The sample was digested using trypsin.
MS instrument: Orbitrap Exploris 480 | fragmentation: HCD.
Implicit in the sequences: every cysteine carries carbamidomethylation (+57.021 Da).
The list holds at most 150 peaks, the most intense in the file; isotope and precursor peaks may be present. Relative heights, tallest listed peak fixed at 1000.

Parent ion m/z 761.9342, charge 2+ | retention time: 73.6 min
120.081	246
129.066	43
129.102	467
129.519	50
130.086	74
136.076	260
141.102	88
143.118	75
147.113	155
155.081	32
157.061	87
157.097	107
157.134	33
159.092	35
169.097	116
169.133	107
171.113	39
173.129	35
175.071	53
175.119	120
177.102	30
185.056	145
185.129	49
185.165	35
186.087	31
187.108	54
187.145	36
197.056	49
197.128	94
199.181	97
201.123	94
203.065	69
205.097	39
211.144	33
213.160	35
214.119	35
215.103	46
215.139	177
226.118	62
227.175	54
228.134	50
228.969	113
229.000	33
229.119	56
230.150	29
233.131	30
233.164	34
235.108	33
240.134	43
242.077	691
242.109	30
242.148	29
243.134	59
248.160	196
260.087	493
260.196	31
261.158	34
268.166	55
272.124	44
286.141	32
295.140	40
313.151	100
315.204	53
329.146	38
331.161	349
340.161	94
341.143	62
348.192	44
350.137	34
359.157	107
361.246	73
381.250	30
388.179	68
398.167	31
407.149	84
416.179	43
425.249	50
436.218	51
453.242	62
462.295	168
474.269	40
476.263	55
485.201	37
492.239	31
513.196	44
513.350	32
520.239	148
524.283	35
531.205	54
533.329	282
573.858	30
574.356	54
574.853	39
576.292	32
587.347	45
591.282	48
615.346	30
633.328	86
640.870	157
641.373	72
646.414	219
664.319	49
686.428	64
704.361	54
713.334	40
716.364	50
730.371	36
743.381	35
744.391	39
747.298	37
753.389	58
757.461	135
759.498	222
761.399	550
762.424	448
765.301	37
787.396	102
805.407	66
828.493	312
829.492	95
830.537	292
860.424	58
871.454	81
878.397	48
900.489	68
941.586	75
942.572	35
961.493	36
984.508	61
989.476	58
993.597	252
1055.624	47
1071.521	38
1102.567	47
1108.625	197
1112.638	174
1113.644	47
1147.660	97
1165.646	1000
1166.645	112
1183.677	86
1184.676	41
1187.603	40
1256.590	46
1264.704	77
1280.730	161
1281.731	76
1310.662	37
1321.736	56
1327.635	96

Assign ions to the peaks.
* 175.119 = y1
* 474.269 = y4
* 587.347 = y5
* 686.428 = y6
* 757.461 = y7
* 828.493 = y8
* 941.586 = y9
* 1055.624 = y10
* 1112.638 = y11
* 1183.677 = y12
* 1280.730 = y13
* 640.870 = y13++
* 243.134 = b2
* 462.295 = y9-H2O++
* 215.139 = a2
* 226.118 = int(PAG)
* 242.148 = int(AAV)
* 340.161 = int(PAGN)
* 453.242 = int(PAGNI)
* 524.283 = int(PAGNIA)
* 641.373 = y13++ isotope
* 829.492 = y8 isotope
* 1113.644 = y11 isotope
* 1184.676 = y12 isotope
* 1281.731 = y13 isotope

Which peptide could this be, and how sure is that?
{"EIPAGNIAAVLGLER": "98%"}

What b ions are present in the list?
b2.

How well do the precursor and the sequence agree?
m/z calculated: 761.9330. Resulting error: +1.5 ppm.

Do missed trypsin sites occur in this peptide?
No missed sites.